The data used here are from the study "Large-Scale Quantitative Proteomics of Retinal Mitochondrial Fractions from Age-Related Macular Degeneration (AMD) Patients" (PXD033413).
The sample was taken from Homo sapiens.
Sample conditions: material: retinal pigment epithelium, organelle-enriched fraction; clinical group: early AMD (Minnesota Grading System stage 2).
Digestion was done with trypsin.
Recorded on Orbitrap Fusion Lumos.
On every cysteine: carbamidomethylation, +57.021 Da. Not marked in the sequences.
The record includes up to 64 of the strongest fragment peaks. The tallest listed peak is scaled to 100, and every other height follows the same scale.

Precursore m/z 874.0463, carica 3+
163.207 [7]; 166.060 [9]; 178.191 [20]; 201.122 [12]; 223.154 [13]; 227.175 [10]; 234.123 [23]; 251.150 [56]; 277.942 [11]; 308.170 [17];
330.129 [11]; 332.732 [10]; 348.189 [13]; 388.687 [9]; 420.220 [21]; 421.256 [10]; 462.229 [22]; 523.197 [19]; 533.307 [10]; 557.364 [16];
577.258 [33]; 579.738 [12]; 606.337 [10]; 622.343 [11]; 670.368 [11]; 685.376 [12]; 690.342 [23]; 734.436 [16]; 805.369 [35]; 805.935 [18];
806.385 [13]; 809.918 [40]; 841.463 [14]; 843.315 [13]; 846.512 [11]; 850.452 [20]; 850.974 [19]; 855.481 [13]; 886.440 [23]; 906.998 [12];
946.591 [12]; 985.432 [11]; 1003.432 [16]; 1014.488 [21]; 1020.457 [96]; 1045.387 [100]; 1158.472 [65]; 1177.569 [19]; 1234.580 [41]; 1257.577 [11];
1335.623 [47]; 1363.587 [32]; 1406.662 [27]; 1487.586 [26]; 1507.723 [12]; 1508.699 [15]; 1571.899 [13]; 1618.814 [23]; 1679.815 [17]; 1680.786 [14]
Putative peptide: AMAHESSESDLVDDISQDLDNNSK, 90%
Mods: none | Molecular formula: C104H166N30O47S | Mass error: -2.7 ppm | Cleavages seen: 10 of 23 | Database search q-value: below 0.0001 | Neutral mass: 2619.117 Da | Stretches of unproven order: A1-D10, S16-Q17, N22-K24
Assigned peaks:
1045.387,b10
1020.457,y9
1158.472,b11
805.369,y7
577.258,y5
1363.587,y12
1487.586,b14
690.342,y6
462.229,y4
523.197,b10^2
1003.432,y9-17
348.189,y3
579.738,b11^2
330.129,int. VDD